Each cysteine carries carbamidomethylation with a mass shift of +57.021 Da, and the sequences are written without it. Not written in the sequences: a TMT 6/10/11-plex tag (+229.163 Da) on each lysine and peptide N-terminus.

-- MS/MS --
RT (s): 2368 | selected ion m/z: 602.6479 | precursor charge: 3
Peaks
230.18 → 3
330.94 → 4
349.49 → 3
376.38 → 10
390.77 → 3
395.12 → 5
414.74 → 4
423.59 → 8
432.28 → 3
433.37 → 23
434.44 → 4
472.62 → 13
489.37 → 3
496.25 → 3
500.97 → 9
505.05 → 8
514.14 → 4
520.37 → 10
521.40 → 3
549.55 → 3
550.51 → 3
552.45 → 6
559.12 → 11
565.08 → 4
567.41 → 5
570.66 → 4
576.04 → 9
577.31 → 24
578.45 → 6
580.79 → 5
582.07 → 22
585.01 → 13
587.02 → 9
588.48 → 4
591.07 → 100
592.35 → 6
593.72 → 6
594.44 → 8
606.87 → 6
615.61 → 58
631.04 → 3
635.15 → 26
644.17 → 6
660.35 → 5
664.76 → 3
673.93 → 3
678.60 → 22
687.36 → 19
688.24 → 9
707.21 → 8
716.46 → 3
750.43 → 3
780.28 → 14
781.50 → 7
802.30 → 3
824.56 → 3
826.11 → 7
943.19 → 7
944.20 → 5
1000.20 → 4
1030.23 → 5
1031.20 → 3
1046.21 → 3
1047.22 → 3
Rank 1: ATCFAYGQTGSGK
Posterior probability: 99%
PTMs: only the fixed ones
Monoisotopic mass: 1804.9184 Da
Neutral mass: 1804.922 Da
Ions assigned: 376.38: y1 | 433.37: y2 | 520.37: y3 | 577.31: y4 | 432.28: y7²⁺ | 549.55: y9²⁺ | 780.28: b5 | 472.62: b6²⁺ | 500.97: b7²⁺ | 615.61: b9²⁺ | 687.36: b11²⁺ | 505.05: y8-H2O²⁺ | 635.15: b10-H2O²⁺ | 678.60: y5 or b11-H2O²⁺ | 434.44: y2+i | 521.40: y3+i | 578.45: y4+i

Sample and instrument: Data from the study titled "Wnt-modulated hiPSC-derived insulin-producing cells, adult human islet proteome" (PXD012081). The sample was obtained from Homo sapiens. Recorded for this sample: run type: fraction series; material: hiPSC-derived pancreatic endocrine cells and adult pancreatic islets (mixed in TMT pool); extract: basic pH reversed-phase peptide fraction. Digestion enzyme: trypsin. Acquisition details: instrument Orbitrap Fusion, fragmentation CID. Fragment tolerance: 0.5 m/z.